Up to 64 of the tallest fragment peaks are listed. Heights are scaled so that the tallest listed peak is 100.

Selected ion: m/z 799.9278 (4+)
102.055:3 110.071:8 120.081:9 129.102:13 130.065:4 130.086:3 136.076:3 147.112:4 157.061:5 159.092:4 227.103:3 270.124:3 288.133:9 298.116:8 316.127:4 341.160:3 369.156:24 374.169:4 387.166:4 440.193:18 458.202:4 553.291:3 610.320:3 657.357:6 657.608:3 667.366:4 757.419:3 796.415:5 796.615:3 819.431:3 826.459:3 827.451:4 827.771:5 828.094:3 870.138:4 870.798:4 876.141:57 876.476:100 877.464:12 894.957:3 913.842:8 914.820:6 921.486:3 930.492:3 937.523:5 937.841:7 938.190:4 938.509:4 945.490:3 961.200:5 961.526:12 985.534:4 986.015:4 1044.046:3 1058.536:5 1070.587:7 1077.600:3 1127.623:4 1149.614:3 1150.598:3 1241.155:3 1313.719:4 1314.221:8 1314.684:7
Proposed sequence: EWAAIPEFLGLKEAELHISDAVRAMGSKK [good]
Calculated mass: 3195.6751 Da | Backbone bonds with an ion: 9 of 28 | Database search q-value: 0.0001 | Protein match: Sel1 domain protein repeat-containing protein (Amuc_1976, B2UNS3)
Explained peaks:
* 876.476 = y24+++ iso1
* 876.141 = y24+++
* 369.156 = b3-H2O
* 440.193 = b4-H2O
* 129.102 = y1-H2O
* 961.526 = y27+++ iso1
* 120.081 = imm(F)
* 288.133 = a2
* 1314.221 = y24++ iso1
* 298.116 = b2-H2O
* 913.842 = y25+++
* 110.071 = imm(H)
* 1070.587 = y20++
* 657.357 = y18+++
* 937.523 = y26+++
* 961.200 = y27+++
* 458.202 = b4
* 147.112 = y1
* 159.092 = imm(W)
* 985.534 = y18++
* 387.166 = b3
* 1313.719 = y24++
* 316.127 = b2
* 102.055 = a1
* 1149.614 = y11
* 921.486 = y17++
* 227.103 = int PE
* 553.291 = b5-H2O
* 130.086 = y1-NH3

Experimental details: The sample was obtained from Akkermansia muciniphila ATCC BAA-835. Sample conditions: strain: MucT (ATCC BAA-835); material: cells; medium: basal medium; treatment: vehicle control; time: 12 h. The proteins had been digested by trypsin. Instrument: Orbitrap Exploris 480; fragmentation: HCD.